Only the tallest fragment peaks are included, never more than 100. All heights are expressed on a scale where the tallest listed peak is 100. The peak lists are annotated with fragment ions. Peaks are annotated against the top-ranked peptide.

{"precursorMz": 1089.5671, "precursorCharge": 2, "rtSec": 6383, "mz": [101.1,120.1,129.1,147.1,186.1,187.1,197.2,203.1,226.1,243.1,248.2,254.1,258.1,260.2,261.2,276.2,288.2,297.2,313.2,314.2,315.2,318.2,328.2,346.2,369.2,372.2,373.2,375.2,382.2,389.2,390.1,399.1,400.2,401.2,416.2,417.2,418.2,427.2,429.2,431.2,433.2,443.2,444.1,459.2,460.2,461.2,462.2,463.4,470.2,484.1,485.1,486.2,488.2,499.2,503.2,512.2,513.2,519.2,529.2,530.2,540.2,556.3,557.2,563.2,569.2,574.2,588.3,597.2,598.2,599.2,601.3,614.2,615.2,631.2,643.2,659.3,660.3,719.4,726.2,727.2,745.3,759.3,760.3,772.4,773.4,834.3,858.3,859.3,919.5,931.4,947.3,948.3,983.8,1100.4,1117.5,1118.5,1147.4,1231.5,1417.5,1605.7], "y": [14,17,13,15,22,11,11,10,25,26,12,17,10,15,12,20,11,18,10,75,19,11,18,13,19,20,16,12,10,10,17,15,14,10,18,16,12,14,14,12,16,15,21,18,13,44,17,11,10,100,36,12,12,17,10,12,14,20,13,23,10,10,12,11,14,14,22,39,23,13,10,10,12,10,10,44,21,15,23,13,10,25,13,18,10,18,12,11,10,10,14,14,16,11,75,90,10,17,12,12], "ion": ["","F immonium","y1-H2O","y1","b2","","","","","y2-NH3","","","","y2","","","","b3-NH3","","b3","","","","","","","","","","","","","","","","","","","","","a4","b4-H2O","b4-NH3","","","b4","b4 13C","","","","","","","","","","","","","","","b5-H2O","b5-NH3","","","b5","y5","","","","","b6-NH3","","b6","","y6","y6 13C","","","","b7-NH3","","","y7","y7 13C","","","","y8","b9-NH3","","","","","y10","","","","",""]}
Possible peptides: {"ANQFLGMDALPTFIANDVIK": "99%"}
Formula: C99H156N24O29S | Precursor mass error: +0.3 ppm | Intensity explained: 32% | Backbone bonds with an ion: 12 of 19 | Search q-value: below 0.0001

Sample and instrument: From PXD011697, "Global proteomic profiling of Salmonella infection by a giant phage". The biological source of the sample is Salmonella phage SPN3US. Conditions of this sample: material: cells; medium: M9CA medium with glucose. Digest: trypsin. Instrument of acquisition: Orbitrap Fusion Lumos. Fragment m/z values are accurate only to about 0.5.